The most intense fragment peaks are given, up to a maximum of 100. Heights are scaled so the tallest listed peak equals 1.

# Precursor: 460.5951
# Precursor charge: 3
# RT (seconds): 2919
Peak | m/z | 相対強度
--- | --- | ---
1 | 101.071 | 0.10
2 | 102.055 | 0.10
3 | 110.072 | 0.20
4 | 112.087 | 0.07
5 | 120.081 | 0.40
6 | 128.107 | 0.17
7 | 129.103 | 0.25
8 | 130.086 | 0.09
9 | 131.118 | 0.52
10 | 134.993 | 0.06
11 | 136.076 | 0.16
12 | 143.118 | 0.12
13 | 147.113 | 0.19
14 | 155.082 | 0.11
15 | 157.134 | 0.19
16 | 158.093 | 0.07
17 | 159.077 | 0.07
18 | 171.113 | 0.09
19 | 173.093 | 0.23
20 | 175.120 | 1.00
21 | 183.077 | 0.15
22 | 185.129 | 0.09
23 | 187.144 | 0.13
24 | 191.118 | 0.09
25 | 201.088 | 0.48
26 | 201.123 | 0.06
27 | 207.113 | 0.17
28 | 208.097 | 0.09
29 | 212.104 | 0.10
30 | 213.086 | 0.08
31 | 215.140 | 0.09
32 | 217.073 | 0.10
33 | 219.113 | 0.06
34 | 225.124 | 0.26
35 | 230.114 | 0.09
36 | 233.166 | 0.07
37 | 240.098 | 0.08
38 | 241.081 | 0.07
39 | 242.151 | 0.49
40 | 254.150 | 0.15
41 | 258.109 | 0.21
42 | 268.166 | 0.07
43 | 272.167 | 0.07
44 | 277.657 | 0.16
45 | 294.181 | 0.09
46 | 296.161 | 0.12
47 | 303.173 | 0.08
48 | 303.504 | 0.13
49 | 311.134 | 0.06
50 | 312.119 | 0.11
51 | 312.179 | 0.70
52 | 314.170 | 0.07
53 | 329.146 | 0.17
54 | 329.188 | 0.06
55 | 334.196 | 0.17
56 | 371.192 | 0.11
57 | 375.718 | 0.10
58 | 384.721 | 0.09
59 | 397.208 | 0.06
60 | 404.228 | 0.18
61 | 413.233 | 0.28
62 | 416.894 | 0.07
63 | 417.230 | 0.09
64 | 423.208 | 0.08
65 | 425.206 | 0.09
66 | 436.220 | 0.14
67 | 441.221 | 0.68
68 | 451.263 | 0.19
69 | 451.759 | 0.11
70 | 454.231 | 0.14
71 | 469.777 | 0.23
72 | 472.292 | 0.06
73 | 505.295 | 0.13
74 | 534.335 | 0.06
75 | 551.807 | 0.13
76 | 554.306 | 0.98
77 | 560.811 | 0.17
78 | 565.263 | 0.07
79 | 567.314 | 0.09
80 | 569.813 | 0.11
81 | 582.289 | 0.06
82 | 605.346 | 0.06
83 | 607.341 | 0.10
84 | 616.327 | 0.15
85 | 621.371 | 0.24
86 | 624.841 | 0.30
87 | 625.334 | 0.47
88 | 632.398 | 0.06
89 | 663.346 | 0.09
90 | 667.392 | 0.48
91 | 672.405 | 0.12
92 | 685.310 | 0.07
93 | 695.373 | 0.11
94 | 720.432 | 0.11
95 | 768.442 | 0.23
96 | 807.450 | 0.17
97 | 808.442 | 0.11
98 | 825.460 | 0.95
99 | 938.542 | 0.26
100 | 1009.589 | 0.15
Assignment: IQEALGTLLEHR
Confidence in the match: confident
Chemical formula: C60H102N18O19
Monoisotopic mass: 1378.7569 Da
Precursor error: +4.8 ppm
Explained intensity: 67%
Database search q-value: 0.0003
Neutral mass: 1378.763 Da
Fragment ions:
175.120  y1+
312.179  y2+
441.221  y3+
554.306  y4+
277.657  y4++
667.392  y5+
334.196  y5++
768.442  y6+
384.721  y6++
825.460  y7+
413.233  y7++
938.542  y8+
469.777  y8++
1009.589  y9+
505.295  y9++
569.813  y10++
242.151  b2+
371.192  b3+
158.093  y1-NH3+
423.208  y3-H2O+
375.718  y6-H2O++
807.450  y7-H2O+
404.228  y7-H2O++
560.811  y10-H2O++
624.841  y11-H2O++
625.334  y11-NH3++
225.124  b2-NH3+
425.206  b4-NH3+
695.373  b7-H2O+
143.118  int(LG-CO)
157.134  int(AL-CO)
159.077  int(GT)
171.113  int(LG)
173.093  int(EA-CO)
183.077  int(EA-H2O)
185.129  int(AL)
187.144  int(TL-CO)
201.088  int(EA)
215.140  int(TL)
230.114  int(QE-CO)
240.098  int(QE-H2O)
258.109  int(QE)
296.161  int(EAL-H2O)
311.134  int(QEA-H2O)
314.170  int(EAL)
329.146  int(QEA)
101.071  Imm-Q
102.055  Imm-E
110.072  Imm-H
112.087  Imm-R-NH3

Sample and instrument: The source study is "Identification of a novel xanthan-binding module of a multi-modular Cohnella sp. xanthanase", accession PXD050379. The sample was obtained from Cohnella sp. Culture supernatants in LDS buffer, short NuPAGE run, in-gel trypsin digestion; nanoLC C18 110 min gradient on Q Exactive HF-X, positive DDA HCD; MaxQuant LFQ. Experimental condition: strain: 56 VKM B-36720; genome: JAZDQE000000000; material: culture supernatant (secretome); extract: in-gel tryptic digest. Digestion enzyme: trypsin. Method used for fragmentation: HCD.